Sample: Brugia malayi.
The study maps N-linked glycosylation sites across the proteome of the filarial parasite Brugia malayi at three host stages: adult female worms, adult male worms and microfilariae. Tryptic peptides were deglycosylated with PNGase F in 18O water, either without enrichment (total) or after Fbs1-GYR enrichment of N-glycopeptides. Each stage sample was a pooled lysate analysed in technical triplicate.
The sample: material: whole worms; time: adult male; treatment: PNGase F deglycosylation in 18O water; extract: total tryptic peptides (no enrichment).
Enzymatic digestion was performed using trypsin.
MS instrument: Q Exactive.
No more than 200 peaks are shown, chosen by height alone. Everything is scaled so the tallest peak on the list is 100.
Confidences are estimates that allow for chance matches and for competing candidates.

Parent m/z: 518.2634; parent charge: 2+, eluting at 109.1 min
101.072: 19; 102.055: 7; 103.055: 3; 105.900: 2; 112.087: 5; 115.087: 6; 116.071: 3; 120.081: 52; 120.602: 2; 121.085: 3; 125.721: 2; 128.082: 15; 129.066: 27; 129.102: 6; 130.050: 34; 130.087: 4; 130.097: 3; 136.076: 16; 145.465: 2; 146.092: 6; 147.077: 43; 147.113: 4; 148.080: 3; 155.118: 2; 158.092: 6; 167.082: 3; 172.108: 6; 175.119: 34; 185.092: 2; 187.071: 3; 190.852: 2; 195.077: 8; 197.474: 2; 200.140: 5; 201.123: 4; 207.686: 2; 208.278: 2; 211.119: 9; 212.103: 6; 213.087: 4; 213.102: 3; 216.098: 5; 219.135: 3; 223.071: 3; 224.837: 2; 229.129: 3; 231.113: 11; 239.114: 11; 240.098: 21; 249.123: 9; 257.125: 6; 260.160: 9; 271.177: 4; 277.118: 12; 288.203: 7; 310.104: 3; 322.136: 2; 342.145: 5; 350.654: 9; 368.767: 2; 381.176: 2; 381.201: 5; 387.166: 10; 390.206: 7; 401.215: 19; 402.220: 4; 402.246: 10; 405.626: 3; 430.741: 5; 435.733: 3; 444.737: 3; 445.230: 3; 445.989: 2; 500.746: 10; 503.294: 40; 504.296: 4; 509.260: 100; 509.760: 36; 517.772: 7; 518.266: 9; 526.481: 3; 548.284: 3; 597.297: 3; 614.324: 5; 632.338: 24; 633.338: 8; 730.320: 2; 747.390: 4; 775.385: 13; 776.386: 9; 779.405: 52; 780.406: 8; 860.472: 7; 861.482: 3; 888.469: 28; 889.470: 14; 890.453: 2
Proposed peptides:
  QQFETNIR | 99%
PTMs: none
Explained intensity: 54%
Bond coverage: 6 of 7
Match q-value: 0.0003
Protein match: Major antigen (Bma-lfi-1.2, A0A4E9EQ38)
Position in protein: 325-332
Observed mass: 1034.512 Da
Order not shown by the fragments: none
Marked peaks: 175.119 is y1; 288.203 is y2; 402.246 is y3; 503.294 is y4; 632.338 is y5; 779.405 is y6; 390.206 is y6(2+); 257.125 is b2; 158.092 is y1-17; 271.177 is y2-17; 614.324 is y5-18; 381.201 is y6-18(2+); 445.230 is y7-18(2+); 239.114 is b2-18; 240.098 is b2-17; 387.166 is b3-17; 730.320 is b6-18; 101.072 is a1; 229.129 is a2; 509.260 is p-18(2+); 518.266 is p(2+); 216.098 is internal-TN; 249.123 is internal-FE-28; 277.118 is internal-FE; 102.055 is imm(E); 112.087 is imm(R-17); 120.081 is imm(F); 121.085 is imm(F) isotope; 504.296 is y4 isotope; 509.760 is p-18(2+) isotope; 633.338 is y5 isotope; 780.406 is y6 isotope